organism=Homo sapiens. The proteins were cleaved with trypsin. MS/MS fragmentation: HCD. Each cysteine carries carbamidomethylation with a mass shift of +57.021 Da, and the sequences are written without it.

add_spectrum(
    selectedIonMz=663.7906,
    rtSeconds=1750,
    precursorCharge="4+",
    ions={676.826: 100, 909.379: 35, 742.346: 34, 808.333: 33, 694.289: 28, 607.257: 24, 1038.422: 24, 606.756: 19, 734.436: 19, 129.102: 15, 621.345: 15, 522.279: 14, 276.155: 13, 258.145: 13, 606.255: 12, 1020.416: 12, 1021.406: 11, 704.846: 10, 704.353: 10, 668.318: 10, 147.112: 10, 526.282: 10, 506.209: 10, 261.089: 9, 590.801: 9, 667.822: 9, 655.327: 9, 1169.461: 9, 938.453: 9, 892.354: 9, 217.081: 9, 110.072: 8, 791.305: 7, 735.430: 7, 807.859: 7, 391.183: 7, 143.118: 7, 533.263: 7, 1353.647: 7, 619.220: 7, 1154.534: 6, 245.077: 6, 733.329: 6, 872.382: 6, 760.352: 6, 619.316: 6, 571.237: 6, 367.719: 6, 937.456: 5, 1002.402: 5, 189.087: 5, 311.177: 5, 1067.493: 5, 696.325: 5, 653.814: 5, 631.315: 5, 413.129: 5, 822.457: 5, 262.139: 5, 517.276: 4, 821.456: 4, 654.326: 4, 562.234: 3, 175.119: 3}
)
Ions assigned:
147.11 y1
276.16 y2
391.18 y3
506.21 y4
607.26 y5
694.29 y6
808.33 y7
909.38 y8
1038.42 y9
1169.46 y10
522.28 b4
621.35 b5
311.18 b5++
734.44 b6
367.72 b6++
821.46 b7
526.28 b9++
590.80 b10++
619.32 b11++
676.83 b12++
742.35 b13++
807.86 b14++
872.38 b15++
129.10 y1-H2O
258.15 y2-H2O
791.31 y7-NH3
892.35 y8-NH3
1020.42 y9-H2O
517.28 b9-H2O++
667.82 b12-H2O++
668.32 b12-NH3++
189.09 int. ST
217.08 int. TD
245.08 int. DE
261.09 int. ME
110.07 Imm-H
822.46 b7 13C
Potential peptides:
1. KQQHVISTEEGDMMETNSTDDEK: high
Chemical formula: C105H170N30O46S2 | Calculated monoisotopic mass: 2651.1327 Da | Precursor mass error: +0.2 ppm | Intensity explained: 75% | Cleavages seen: 18 of 22 | From protein: Histone deacetylase complex subunit SAP130 (SAP130, Q9H0E3) | Protein's organism: Homo sapiens